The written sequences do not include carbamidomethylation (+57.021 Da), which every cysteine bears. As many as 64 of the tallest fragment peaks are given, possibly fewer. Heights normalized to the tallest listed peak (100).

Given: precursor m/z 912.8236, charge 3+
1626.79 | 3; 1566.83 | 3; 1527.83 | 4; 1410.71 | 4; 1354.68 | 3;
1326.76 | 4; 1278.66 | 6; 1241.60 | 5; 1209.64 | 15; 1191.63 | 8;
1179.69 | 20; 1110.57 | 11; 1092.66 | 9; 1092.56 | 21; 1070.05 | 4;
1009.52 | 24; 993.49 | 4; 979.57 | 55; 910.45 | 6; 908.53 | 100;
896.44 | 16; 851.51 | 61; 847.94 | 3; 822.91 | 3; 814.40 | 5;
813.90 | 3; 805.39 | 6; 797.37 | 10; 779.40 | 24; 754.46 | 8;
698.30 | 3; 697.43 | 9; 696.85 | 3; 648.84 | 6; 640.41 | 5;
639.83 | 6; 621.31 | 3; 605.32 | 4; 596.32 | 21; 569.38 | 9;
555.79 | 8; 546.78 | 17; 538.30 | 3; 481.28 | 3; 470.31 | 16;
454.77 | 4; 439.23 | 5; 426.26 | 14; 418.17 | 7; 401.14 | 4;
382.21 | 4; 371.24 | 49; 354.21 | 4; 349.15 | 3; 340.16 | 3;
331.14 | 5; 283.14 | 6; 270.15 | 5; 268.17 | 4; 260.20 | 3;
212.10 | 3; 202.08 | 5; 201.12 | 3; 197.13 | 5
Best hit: VPAPESTDVLTVSNFSLAGPGGAVVPVR
Posterior probability: 98%
Mods: none; Elemental formula: C122H198N32O39; Monoisotopic mass: 2735.4494 Da; Share of listed intensity explained: 76%; Measured neutral mass: 2735.449 Da; Stretches of unproven order: V1-P2, P4-D8, S13-N14, P26-R28
Fragment matches: 197.13 b2; 201.12 TV internal; 202.08 SN internal; 212.10 GPG internal; 268.17 b3; 283.14 AGPG internal; 331.14 SNF-H2O internal; 349.15 SNF internal; 354.21 y3-NH3; 371.24 y3; 382.21 PGGAV internal; 426.26 y9++; 454.77 y10++; 470.31 y4; 481.28 PGGAVV internal; 569.38 y5; 640.41 y6; 697.43 y7; 754.46 y8; 797.37 b8; 851.51 y9; 896.44 b9; 908.53 y10; 979.57 y11; 1009.52 b10; 1092.56 b11-H2O; 1092.66 y12; 1110.57 b11; 1179.69 y13; 1191.63 b12-H2O; 1209.64 b12; 1278.66 b13-H2O; 1326.76 y14; 1410.71 b14; 1527.83 y16; 1626.79 b16-H2O

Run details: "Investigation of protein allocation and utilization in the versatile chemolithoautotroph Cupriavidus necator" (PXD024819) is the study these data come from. The sample comes from Cupriavidus necator H16. Conditions of this sample: strain: H16 (DSM 428); genome: GCA_000009285.2; material: whole cells; setting: chemostat steady state; medium: minimal medium, ammonium limitation (fructose carbon source); dilution rate: 0.25 per hour. Enzyme used for proteolysis: trypsin. Data were collected with HCD fragmentation on Q Exactive HF.